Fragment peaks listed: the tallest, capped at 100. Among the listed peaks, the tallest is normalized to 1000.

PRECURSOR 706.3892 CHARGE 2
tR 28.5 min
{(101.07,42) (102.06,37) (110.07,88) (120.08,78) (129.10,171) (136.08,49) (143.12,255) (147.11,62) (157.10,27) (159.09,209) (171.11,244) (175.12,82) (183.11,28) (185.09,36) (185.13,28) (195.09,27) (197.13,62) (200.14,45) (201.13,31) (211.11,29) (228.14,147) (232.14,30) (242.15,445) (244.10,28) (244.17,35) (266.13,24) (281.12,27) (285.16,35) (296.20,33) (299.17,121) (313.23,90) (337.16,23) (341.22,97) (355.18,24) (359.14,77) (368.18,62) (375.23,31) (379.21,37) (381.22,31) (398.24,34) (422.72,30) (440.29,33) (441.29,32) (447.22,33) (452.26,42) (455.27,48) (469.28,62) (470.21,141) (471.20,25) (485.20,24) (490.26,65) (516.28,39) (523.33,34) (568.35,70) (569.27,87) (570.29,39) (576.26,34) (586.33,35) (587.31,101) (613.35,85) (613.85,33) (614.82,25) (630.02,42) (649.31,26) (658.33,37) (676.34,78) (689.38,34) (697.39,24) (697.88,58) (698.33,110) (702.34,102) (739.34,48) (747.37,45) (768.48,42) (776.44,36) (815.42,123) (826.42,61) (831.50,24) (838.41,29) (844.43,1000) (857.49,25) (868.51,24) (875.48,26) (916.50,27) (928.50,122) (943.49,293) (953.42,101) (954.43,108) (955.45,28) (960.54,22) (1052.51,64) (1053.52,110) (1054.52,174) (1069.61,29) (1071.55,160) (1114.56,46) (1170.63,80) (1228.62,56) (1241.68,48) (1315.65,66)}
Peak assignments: 147.11 = y(1) | 375.23 = y(3) | 490.26 = y(4) | 676.34 = y(5) | 747.37 = y(6) | 844.43 = y(7) | 422.72 = y(7)^2 | 943.49 = y(8) | 1071.55 = y(9) | 1170.63 = y(10) | 1241.68 = y(11) | 171.11 = b(2) | 242.15 = b(3) | 341.22 = b(4) | 469.28 = b(5) | 568.35 = b(6) | 129.10 = y(1)-H2O | 658.33 = y(5)-H2O | 826.42 = y(7)-H2O | 1054.52 = y(9)-NH3 | 452.26 = b(5)-NH3 | 143.12 = a(2) | 313.23 = a(4) | 441.29 = a(5) | 697.39 = parent-H2O^2 | 697.88 = parent-NH3^2 | 185.13 = internal IA | 197.13 = internal VP | 200.14 = internal VQ-CO | 228.14 = internal VQ | 299.17 = internal AVQ | 355.18 = internal PAW | 398.24 = internal AVQV | 470.21 = internal PAWD | 101.07 = imm(Q) | 102.06 = imm(E) | 159.09 = imm(W)
Candidate: GIAVQVPAWDVEK
Estimated probability: 99%
Calculated mass: 1410.7507 Da
Protein match: Pyruvate:ferredoxin oxidoreductase (DEACI_1060, A0A8S0XVN2)
Neutral mass: 1410.764 Da
Order taken from the database: G1-I2, V11-E12

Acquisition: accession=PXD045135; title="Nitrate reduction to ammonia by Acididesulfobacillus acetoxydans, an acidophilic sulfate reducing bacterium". Origin (species): Acididesulfobacillus acetoxydans. The sample: strain: DSM 29876; material: cells; medium: anoxic basal medium with glycerol and yeast extract; time: mid-exponential phase; treatment: nitrate as electron acceptor (20 mM nitrate). The sample was digested using trypsin. Spectra were recorded on Orbitrap Exploris 480 using HCD fragmentation.